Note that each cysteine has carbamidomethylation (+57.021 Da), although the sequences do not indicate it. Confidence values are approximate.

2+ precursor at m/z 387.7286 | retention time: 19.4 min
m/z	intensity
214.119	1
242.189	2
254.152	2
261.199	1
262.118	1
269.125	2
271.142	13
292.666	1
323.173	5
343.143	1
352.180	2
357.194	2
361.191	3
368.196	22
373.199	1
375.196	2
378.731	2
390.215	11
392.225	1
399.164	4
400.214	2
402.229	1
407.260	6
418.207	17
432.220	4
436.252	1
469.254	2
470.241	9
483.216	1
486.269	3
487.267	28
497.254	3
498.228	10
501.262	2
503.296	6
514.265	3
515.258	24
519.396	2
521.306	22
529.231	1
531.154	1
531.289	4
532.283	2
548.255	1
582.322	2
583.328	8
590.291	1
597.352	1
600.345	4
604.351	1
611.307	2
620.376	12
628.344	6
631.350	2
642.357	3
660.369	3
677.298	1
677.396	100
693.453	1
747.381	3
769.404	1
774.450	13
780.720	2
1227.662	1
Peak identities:
mz,ion
677.40,y6
487.27,a5
515.26,b5
521.31,y4
368.20,b4
418.21,int(GVNF)
774.45,precursor
271.14,int(GVN)
620.38,y5
498.23,b5-NH3
628.34,b6
503.30,y4-H2O
407.26,y3
600.35,a6
660.37,y6-NH3
497.25,b5-H2O
254.15,b3
611.31,b6-NH3
262.12,int(NF)
214.12,int(VN)
Peptide call: PGVNFLK [very strong]
Mods: none; Molecular formula: C37H59N9O9; Calculated monoisotopic mass: 773.4436 Da; Explained intensity: 73%; Cleavages seen: 6 of 6; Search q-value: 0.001; From protein: Vesicular integral-membrane protein VIP36 (Lman2, Q9DBH5); Neutral mass: 773.443 Da; Order not shown by the fragments: none

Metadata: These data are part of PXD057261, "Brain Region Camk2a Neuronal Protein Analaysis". The specimen is from Mus musculus. Experimental condition: extract: BONCAT-labelled protein enrichment (DBCO beads). Proteins were proteolysed with trypsin. For these measurements the instrument was timsTOF Pro.